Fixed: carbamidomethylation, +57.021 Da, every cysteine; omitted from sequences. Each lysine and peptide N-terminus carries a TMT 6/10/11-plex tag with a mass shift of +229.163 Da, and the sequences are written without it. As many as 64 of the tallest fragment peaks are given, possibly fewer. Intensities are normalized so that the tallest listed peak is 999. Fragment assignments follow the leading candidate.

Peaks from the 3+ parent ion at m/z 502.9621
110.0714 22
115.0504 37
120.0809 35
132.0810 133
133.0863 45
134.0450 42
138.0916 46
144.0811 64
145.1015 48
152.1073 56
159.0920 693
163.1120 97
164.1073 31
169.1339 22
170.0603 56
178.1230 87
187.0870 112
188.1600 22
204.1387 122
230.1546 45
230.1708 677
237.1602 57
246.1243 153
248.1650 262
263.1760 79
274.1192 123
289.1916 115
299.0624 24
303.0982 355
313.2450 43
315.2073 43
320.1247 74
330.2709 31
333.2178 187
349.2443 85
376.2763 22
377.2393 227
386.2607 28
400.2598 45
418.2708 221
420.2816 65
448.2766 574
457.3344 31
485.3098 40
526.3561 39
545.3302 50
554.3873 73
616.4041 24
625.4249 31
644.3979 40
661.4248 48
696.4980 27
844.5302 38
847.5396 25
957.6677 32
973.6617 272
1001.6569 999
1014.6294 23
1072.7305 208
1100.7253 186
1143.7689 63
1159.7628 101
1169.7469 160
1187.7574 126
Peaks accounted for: 134.0450 = y1 | 320.1247 = y2 | 377.2393 = b1 | 448.2766 = b2 | 545.3302 = b3 | 644.3979 = b4 | 1001.6569 = b5 | 1100.7253 = b6 | 1187.7574 = b7 | 1169.7469 = b7-H2O | 349.2443 = a1 | 420.2816 = a2 | 616.4041 = a4 | 973.6617 = a5 | 1072.7305 = a6 | 1159.7628 = a7 | 246.1243 = internal SW-CO | 274.1192 = internal SW | 457.3344 = internal VK | 554.3873 = internal PVK | 625.4249 = internal APVK | 120.0809 = immonium F | 159.0920 = immonium W | 230.1708 = whole tag
Proposed peptides:
  FAPVKVSWD [99%]
Chemical formula: C67[13C]8H113N13[15N]2O17 | Monoisotopic mass: 1505.8648 Da | Matched intensity: 64% | Protein: Putative phospholipase B-like 2 (PLBD2, Q8NHP8) | Protein's organism: Homo sapiens

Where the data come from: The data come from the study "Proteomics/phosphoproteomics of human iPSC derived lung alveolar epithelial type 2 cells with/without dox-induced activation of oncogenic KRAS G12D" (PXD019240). The sample originates from Homo sapiens. Recorded for this sample: strain: iPSC line with NKX2-1 GFP and SFTPC tdTomato reporters; material: iPSC-derived alveolar epithelial type 2 cells; genotype: doxycycline-inducible KRAS G12D in AAVS1; extract: whole proteome; tmt mix: doxycycline vs vehicle. Enzymatic digestion was performed using trypsin. Instrument of acquisition: Q Exactive HF-X. Peaks come from MaxQuant's processed lists, in which most multiply charged fragments are given as 1+.